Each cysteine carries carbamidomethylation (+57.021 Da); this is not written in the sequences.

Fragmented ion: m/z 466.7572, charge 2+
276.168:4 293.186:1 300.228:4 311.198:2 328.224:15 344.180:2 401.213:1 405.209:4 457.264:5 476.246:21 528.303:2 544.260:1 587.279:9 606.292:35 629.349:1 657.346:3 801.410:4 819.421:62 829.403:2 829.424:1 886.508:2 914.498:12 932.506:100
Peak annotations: y(2) (276.168), y(3) (405.209), y(4) (476.246), y(6) (819.421), b(2) (328.224), b(3) (457.264), b(4) (528.303), b(5) (657.346), y(5)-H2O (587.279), y(6)-H2O (801.410), y(6)-H2O(2+) (401.213), b(2)-NH3 (311.198), a(2) (300.228), a(5) (629.349), prec (932.506), int K(hib)E (344.180), int K(hib)EAE (544.260)
Shortlist:
* LK(hib)EAETR (confidence 0.90)
Modified residues: hydroxyisobutyrylation on K2
Calculated mass: 931.4975 Da
Precursor error: +2.6 ppm
Explained intensity: 82%
Precursor neutral mass: 931.500 Da

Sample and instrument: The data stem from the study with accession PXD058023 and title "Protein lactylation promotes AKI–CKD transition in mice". The specimen is from Mus musculus. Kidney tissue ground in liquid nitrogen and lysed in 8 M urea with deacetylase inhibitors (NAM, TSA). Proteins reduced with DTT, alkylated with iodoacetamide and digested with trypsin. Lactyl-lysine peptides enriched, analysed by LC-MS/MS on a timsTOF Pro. Peptides were generated by digestion with trypsin. These spectra were measured on timsTOF Pro. Charge deconvolution was applied to those fragments whose charge was readable.